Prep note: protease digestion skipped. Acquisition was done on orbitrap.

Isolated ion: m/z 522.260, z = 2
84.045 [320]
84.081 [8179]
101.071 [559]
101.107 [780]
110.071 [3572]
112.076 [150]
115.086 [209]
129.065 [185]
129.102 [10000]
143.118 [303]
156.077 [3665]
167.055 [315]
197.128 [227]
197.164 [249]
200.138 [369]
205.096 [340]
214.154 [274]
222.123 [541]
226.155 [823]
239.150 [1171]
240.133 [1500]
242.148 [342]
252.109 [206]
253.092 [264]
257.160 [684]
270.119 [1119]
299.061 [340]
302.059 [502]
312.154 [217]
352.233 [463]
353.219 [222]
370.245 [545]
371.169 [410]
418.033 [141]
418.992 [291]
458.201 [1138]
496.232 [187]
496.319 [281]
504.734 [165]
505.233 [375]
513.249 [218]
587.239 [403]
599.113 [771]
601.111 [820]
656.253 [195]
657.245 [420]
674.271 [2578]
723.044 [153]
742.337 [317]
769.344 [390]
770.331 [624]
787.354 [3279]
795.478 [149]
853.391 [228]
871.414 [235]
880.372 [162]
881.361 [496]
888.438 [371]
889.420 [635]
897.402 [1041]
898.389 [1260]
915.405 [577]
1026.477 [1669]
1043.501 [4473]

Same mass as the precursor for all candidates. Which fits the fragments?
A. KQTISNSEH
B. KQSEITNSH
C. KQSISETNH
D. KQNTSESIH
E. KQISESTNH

The answer is E.

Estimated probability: 99%
Peak annotations: 84.081 (immonium K-NH3) | 1043.501 (precursor) | 156.077 (y1) | 110.071 (immonium H) | 787.354 (y7) | 674.271 (y6) | 240.133 (b2-NH3) | 898.389 (y8-NH3) | 239.150 (b2-H2O) | 458.201 (y4) | 270.119 (y2) | 897.402 (y8-H2O) | 101.107 (a1) | 257.160 (b2) | 770.331 (y7-NH3) | 915.405 (y8) | 101.071 (immonium Q) | 370.245 (b3) | 352.233 (b3-H2O) | 657.245 (y6-NH3) | 371.169 (y3) | 587.239 (y5) | 769.344 (y7-H2O) | 888.438 (b8) | 242.148 (internal-QI) | 84.045 (immonium E-H2O) | 214.154 (internal-QI-CO) | 253.092 (y2-NH3) | 871.414 (b8-NH3) | 353.219 (b3-NH3) | 513.249 (precursor-H2O++) | 252.109 (y2-H2O) | 656.253 (y6-H2O)